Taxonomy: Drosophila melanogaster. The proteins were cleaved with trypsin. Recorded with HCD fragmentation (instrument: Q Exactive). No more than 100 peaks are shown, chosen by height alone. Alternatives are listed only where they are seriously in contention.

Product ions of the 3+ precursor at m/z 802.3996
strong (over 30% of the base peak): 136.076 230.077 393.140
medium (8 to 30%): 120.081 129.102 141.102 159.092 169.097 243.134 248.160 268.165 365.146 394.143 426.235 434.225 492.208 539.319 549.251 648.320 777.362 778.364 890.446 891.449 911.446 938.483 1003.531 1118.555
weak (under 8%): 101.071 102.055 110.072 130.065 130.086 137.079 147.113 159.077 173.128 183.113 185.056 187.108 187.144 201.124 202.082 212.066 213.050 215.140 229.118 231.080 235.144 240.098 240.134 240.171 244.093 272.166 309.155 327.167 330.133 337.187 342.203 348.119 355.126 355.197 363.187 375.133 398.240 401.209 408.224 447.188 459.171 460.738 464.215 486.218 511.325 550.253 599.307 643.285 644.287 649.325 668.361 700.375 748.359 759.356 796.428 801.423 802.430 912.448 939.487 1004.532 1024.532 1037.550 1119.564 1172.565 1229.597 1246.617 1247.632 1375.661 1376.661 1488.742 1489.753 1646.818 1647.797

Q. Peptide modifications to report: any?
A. None to report.

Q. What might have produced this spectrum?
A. DNYVPAVSALEQDIIEVDADTK
Posterior probability: 0.99
Lower-ranked matches: none

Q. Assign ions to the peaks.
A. 101.071: imm. Q | 102.055: imm. E | 129.102: y1-H2O+ | 130.086: y1-NH3+ | 136.076: imm. Y | 137.079: imm. Y M+1 | 141.102: internal PA-CO | 147.113: y1+ | 159.077: internal SA | 169.097: internal PA | 187.108: internal VS | 201.124: internal DI-CO | 202.082: a2+ | 212.066: b2-H2O+ | 213.050: b2-NH3+ | 215.140: internal LE-CO | 229.118: internal DI | 230.077: b2+ | 231.080: b2+ M+1 | 243.134: internal LE | 244.093: internal QD | 248.160: y2+ | 268.165: internal VPA | 342.203: internal DII | 355.197: internal PAVS | 363.187: y3+ | 365.146: a3+ | 375.133: b3-H2O+ | 393.140: b3+ | 394.143: b3+ M+1 | 426.235: internal PAVSA | 434.225: y4+ | 464.215: a4+ | 486.218: internal LEQD | 492.208: b4+ | 539.319: internal PAVSAL | 549.251: y5+ | 550.253: y5+ M+1 | 648.320: y6+ | 649.325: y6+ M+1 | 777.362: y7+ | 778.364: y7+ M+1 | 890.446: y8+ | 891.449: y8+ M+1 | 1003.531: y9+ | 1004.532: y9+ M+1 | 1118.555: y10+ | 1119.564: y10+ M+1 | 1229.597: y11-NH3+ | 1246.617: y11+ | 1375.661: y12+ | 1376.661: y12+ M+1 | 1488.742: y13+ | 1489.753: y13+ M+1 | 1646.818: y15+